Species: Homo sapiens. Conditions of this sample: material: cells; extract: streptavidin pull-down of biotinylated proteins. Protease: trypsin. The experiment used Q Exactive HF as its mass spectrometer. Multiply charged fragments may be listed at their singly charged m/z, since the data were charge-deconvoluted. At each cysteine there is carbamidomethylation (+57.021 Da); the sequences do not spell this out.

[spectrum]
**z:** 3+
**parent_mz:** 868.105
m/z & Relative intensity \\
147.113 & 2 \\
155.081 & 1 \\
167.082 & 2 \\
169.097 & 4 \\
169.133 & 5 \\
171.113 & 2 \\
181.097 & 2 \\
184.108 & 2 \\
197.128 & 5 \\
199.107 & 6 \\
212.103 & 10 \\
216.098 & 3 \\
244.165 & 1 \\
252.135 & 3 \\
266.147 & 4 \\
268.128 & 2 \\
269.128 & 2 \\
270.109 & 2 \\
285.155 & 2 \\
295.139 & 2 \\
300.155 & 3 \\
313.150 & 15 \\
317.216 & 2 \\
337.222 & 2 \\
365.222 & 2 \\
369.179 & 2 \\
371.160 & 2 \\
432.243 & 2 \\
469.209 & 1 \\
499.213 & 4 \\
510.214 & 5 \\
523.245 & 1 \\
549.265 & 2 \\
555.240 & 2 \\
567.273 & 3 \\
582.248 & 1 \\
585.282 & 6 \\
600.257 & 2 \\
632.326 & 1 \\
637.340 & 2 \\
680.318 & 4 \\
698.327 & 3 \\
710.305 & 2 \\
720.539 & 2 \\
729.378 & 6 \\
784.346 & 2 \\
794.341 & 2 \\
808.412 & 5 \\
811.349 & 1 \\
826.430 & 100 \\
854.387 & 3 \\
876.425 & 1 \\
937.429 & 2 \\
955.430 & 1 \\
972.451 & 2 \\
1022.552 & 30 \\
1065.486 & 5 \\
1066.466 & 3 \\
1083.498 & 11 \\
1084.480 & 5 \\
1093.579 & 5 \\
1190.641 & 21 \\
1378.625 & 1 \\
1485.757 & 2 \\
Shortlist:
1) TPKDFFTNHTLVLHVARSEM[Oxidation]DK (0.35)
2) ADLSIPDLHEIVTEELEERHEK (0.05)
The fragments do not clearly separate these candidates.
Measured neutral mass: 2601.293 Da
Matched peaks (first sequence):
* 147.113 = y1
* 171.113 = a2
* 181.097 = b2-H2O
* 199.107 = b2
* 826.430 = b14++